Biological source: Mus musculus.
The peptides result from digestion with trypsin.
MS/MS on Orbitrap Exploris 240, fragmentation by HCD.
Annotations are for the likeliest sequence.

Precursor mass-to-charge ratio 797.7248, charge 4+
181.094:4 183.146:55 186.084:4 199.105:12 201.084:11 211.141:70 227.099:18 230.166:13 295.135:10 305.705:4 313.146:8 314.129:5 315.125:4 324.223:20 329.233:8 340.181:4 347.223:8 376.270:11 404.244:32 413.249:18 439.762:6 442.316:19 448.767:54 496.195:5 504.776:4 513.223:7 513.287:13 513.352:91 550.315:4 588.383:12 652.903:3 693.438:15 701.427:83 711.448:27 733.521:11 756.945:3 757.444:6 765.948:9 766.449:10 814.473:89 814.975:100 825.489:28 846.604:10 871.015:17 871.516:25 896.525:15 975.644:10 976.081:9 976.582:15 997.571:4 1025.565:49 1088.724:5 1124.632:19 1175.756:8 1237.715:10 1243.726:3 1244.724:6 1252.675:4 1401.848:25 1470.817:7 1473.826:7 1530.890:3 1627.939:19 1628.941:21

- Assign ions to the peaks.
  376.270 -> y1+ +K[TMT6plex], 733.521 -> y2+ +K[TMT6plex], 846.604 -> y3+ +L, 975.644 -> y4+ +E, 1088.724 -> y5+ +L, 1175.756 -> y6+ +S, 588.383 -> y6++, 652.903 -> y7++ +E, 1401.848 -> y8+ +P, 701.427 -> y8++, 1530.890 -> y9+ +E, 765.948 -> y9++, 1627.939 -> y10+ +P, 814.473 -> y10++, 871.015 -> y11++ +L, 976.081 -> y13++ +PI, 329.233 -> b1+ +[TMT6plex]-V, 442.316 -> b2+ +I, 513.352 -> b3+ +A, 711.448 -> b5+ +PT, 825.489 -> b6+ +N, 896.525 -> b7+ +A, 1025.565 -> b8+ +E, 1124.632 -> b9+ +V, 1237.715 -> b10+ +L, 756.945 -> y9-H2O++, 693.438 -> b5-H2O+, 997.571 -> a8+, 181.094 -> PT-H2O internal, 183.146 -> LP-CO internal, 186.084 -> NA internal, 199.105 -> PT internal, 201.084 -> AE internal, 211.141 -> LP internal, 227.099 -> PE internal, 295.135 -> PTN-H2O internal, 313.146 -> PTN internal, 314.129 -> PES internal, 315.125 -> NAE internal, 324.223 -> LPI internal, 340.181 -> LPE internal, 513.223 -> PTNAE internal, 550.315 -> PILPE internal, 230.166 -> tag ion, 757.444 -> y9-H2O++ 13C, 766.449 -> y9++ 13C, 814.975 -> y10++ 13C, 871.516 -> y11++ 13C, 976.582 -> y13++ 13C, 1628.941 -> y10+ 13C

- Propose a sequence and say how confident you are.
  [TMT6plex]-VIAPTNAEVLPILPEPESLELK[TMT6plex]K[TMT6plex]
Chance of being right: 0.99